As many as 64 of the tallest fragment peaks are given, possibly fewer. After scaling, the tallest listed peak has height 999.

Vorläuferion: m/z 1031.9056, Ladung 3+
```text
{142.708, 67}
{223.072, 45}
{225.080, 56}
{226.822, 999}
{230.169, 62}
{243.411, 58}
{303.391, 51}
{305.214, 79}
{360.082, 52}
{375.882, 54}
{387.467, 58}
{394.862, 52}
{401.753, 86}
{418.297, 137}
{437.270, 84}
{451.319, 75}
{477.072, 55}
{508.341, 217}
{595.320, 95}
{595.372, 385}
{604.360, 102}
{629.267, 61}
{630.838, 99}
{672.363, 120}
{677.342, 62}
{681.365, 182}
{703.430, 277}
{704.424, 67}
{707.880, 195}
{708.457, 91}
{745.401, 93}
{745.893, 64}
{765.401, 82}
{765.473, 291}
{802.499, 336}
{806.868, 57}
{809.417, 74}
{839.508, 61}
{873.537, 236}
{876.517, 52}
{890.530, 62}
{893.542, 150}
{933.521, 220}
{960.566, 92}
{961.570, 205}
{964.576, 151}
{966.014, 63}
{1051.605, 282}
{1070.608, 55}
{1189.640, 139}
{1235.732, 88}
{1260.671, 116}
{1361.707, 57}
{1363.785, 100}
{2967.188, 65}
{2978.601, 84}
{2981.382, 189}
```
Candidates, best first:
1. (tmtpro)-IDAVVASNDATAGGAIQALSAQGLSGK(tmtpro) [secure, 99%]
Modified residues: a TMTpro tag on the N-terminus and a TMTpro tag on K27
Intensity explained: 45%
Cleavages seen: 18 of 26
Measured neutral mass: 3092.695 Da
What each peak is: cleaved tag at 305.214, b_1+ at 418.297, y_1+ at 451.319, y_2+ at 508.341, y_3+ at 595.372, b_3+ at 604.360, b_4+ at 703.430, y_4+ at 708.457, y_5+ at 765.473, b_5+ at 802.499, b_6+ at 873.537, y_6-NH3+ at 876.517, y_6+ at 893.542, b_7+ at 960.566, y_7+ at 964.576, y_8+ at 1051.605, b_9+ at 1189.640, y_10+ at 1235.732, b_10+ at 1260.671, y_11+ at 1363.785

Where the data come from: The protease here was trypsin. The instrument was Orbitrap Fusion Lumos.